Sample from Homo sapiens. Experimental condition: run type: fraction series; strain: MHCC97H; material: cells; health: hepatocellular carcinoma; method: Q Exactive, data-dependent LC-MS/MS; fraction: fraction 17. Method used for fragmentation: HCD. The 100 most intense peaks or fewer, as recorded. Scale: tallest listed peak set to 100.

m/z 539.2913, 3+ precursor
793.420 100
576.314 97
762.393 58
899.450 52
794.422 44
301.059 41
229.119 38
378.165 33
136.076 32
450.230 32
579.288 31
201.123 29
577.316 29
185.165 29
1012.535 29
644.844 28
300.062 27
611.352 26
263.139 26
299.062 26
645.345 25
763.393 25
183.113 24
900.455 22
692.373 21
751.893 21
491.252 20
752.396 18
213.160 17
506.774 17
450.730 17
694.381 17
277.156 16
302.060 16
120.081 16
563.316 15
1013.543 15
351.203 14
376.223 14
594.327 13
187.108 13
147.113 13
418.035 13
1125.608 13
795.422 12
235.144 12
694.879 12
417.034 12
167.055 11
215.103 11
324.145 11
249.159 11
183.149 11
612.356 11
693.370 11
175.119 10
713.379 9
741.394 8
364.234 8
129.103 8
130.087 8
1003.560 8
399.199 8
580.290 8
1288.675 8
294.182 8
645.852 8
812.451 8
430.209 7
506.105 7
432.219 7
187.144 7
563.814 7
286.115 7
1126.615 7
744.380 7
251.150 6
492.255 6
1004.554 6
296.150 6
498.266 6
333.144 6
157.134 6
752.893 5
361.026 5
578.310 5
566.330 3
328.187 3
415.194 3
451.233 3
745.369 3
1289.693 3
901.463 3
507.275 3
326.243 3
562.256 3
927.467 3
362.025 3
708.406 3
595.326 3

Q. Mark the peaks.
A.
* 147.113 = y1 +K
* 294.182 = y2 +F
* 351.203 = y3 +G
* 576.314 = y5 +PQ
* 762.393 = y6 +W
* 899.450 = y7 +H
* 450.230 = y7++
* 1012.535 = y8 +I
* 506.774 = y8++
* 563.316 = y9++ +L
* 1288.675 = y10 +Y
* 644.844 = y10++
* 694.381 = y11++ +V
* 751.893 = y12++ +D
* 229.119 = b2 +LD
* 328.187 = b3 +V
* 491.252 = b4 +Y
* 129.103 = y1-H2O
* 130.087 = y1-NH3
* 277.156 = y2-NH3
* 745.369 = y6-NH3
* 201.123 = a2
* 187.108 = internal DV-CO
* 215.103 = internal DV
* 235.144 = internal VY-CO
* 251.150 = internal IH
* 263.139 = internal VY
* 296.150 = internal HW-CO
* 324.145 = internal HW
* 364.234 = internal LIH
* 376.223 = internal VYL
* 378.165 = internal DVY
* 430.209 = internal PQGF
* 120.081 = immonium F
* 136.076 = immonium Y
* 450.730 = y7++ iso1
* 451.233 = y7++ iso2
* 492.255 = b4 iso1
* 507.275 = y8++ iso1
* 563.814 = y9++ iso1
* 577.316 = y5 iso1
* 645.345 = y10++ iso1
* 645.852 = y10++ iso2
* 694.879 = y11++ iso1
* 752.396 = y12++ iso1
* 752.893 = y12++ iso2
* 763.393 = y6 iso1
* 900.455 = y7 iso1
* 901.463 = y7 iso2
* 1013.543 = y8 iso1

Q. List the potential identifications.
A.
1) LDVYLIHWPQGFK [0.99]

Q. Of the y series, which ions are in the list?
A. y1, y2, y3, y5, y6, y7, y8, y9, y10, y11 and y12.

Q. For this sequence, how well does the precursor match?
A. The calculated m/z is 539.2926, so the error is -2.3 ppm.